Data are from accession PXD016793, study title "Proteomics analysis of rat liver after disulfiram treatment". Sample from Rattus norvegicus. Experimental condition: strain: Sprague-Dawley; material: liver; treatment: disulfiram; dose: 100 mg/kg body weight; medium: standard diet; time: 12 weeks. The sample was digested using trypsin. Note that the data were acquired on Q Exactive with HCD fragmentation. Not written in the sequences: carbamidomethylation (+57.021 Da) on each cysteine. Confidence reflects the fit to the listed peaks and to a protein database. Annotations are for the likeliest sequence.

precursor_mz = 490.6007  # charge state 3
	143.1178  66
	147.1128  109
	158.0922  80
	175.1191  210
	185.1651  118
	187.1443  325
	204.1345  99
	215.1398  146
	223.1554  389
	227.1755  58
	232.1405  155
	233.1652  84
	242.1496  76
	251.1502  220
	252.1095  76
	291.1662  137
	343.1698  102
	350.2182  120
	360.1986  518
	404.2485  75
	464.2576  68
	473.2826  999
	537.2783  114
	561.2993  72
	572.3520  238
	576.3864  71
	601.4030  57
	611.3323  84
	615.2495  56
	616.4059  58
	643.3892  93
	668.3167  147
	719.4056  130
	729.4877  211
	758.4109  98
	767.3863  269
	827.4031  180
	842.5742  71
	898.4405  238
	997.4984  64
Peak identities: 175.1191 is y1 +R | 232.1405 is y2 +G | 360.1986 is y3 +Q | 473.2826 is y4 +I | 572.3520 is y5 +V | 643.3892 is y6 +A | 758.4109 is y7 +D | 350.2182 is b3 +LVH | 464.2576 is b4 +N | 611.3323 is b5 +F | 827.4031 is b7 +TD | 898.4405 is b8 +A | 997.4984 is b9 +V | 158.0922 is y1-NH3 | 343.1698 is y3-NH3 | 185.1651 is a2 | 242.1496 is internal IQ | 252.1095 is internal HN
Sequences that fit:
1) LVHNFTDAVIQGR, 99%
Elemental formula: C65H104N20O19
Calculated monoisotopic mass: 1468.7787 Da
Share of listed intensity explained: 54%
Taxon: Rattus norvegicus
Measured neutral mass: 1468.780 Da